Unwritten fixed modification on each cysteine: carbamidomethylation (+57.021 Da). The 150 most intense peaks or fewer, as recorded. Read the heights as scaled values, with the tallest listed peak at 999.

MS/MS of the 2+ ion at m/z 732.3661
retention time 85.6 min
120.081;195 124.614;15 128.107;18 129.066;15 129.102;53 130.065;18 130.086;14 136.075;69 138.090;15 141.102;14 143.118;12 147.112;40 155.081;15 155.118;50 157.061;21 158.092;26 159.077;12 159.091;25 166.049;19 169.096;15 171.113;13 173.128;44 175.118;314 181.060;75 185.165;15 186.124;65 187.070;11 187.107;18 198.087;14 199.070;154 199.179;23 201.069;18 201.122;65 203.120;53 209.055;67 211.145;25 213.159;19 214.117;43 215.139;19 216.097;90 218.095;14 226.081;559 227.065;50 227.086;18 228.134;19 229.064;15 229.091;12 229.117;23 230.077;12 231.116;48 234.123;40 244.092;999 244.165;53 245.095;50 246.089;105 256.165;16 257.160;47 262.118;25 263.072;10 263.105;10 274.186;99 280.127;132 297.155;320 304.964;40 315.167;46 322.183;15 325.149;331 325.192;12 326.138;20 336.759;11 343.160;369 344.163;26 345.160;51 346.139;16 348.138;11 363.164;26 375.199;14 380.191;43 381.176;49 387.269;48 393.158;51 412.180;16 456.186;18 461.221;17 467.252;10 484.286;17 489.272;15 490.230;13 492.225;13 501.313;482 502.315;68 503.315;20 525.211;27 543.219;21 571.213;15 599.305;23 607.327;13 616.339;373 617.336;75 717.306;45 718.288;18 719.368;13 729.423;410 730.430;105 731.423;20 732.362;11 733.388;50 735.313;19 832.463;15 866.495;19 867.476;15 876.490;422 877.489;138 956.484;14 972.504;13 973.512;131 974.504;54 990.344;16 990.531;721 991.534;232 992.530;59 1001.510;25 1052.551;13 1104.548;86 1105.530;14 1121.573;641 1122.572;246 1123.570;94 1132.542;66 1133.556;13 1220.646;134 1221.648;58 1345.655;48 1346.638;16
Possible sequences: {"ENVMNFIDNLVR": "99%"}
Mods: none
Theoretical neutral mass: 1462.7238 Da
Precursor error: -4.2 ppm
Cleavages seen: 10 of 11
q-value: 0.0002
Source protein: Origin recognition complex subunit 3 (Orc3, Q9JK30)
Protein's organism: Mus musculus
Measured neutral mass: 1462.718 Da
Residues whose order the peaks leave open: E1-N2
Peak assignments: 175.12 [y1+], 274.19 [y2+], 387.27 [y3+], 501.31 [y4+], 616.34 [y5+], 729.42 [y6+], 876.49 [y7+], 990.53 [y8+], 1121.57 [y9+], 1220.65 [y10+], 244.09 [b2+], 343.16 [b3+], 735.31 [b6+], 158.09 [y1-NH3+], 257.16 [y2-NH3+], 484.29 [y4-NH3+], 973.51 [y8-NH3+], 1104.55 [y9-NH3+], 226.08 [b2-H2O+], 227.07 [b2-NH3+], 325.15 [b3-H2O+], 456.19 [b4-H2O+], 571.21 [b5-NH3+], 717.31 [b6-H2O+], 718.29 [b6-NH3+], 216.10 [a2+], 315.17 [a3+], 732.36 [precursor++], 185.17 [internal LV-CO], 186.12 [internal NV-CO], 201.12 [internal ID-CO], 203.12 [internal VM-CO], 213.16 [internal LV], 214.12 [internal NV], 218.10 [internal MN-CO], 228.13 [internal NL], 229.12 [internal ID], 230.08 [internal DN], 231.12 [internal VM], 234.12 [internal NF-CO], 246.09 [internal MN], 262.12 [internal NF], 345.16 [internal NVM], 375.20 [internal NFI], 393.16 [internal MNF], 490.23 [internal NFID], 492.23 [internal VMNF], 120.08 [F immonium], 227.09 [b2-H2O+ iso1], 245.10 [b2+ iso1], 344.16 [b3+ iso1], 502.32 [y4+ iso1], 503.32 [y4+ iso2], 730.43 [y6+ iso1], 877.49 [y7+ iso1], 991.53 [y8+ iso1], 992.53 [y8+ iso2], 1122.57 [y9+ iso1], 1123.57 [y9+ iso2], 1221.65 [y10+ iso1]

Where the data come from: Taxon: Mus musculus. Lysis in urea/thiourea/SDS buffer, DTT reduction, IAM alkylation, trypsin digestion; high-pH reversed-phase fractionation into five fractions; Ultimate 3000 nanoLC with Q Exactive HF data-dependent MS/MS. The sample: material: male germ cells; fraction: fraction 4. Peptides were generated by digestion with trypsin. Note that the data were acquired on Q Exactive HF with HCD fragmentation.